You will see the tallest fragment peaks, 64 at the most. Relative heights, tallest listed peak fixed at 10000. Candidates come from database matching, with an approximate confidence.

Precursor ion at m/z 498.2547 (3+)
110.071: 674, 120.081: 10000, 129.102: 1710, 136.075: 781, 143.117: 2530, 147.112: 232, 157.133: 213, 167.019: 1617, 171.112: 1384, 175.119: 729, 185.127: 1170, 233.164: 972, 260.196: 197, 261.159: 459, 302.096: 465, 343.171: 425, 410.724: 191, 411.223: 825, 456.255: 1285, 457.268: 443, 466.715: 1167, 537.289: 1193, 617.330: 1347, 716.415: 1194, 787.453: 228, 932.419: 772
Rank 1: AVADDFSAVDEIIK (confidence 90%)
Elemental formula: C66H105N15O24
Calculated mass: 1491.7457 Da
Precursor error: -2.3 ppm
Share of listed intensity explained: 56%
Cleavages seen: 5 of 13
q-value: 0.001
Order taken from the database: A1-V2, A3-S7, V9-I12
Matched peaks: 147.112 is y1; 260.196 is y2; 716.415 is y6; 787.453 is y7; 171.112 is b2; 129.102 is y1-H2O; 143.117 is a2; 302.096 is internal ADD; 120.081 is imm F

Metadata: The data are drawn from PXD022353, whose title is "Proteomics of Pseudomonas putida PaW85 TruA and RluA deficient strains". The sample was taken from Pseudomonas putida KT2440. Conditions of this sample: strain: PaW85 (KT2440 isogenic); material: whole cells; genotype: rluA deletion; medium: M9 glucose + casamino acids; time: mid-log phase. Proteins were cut into peptides with trypsin. The experiment used LTQ Orbitrap XL as its mass spectrometer.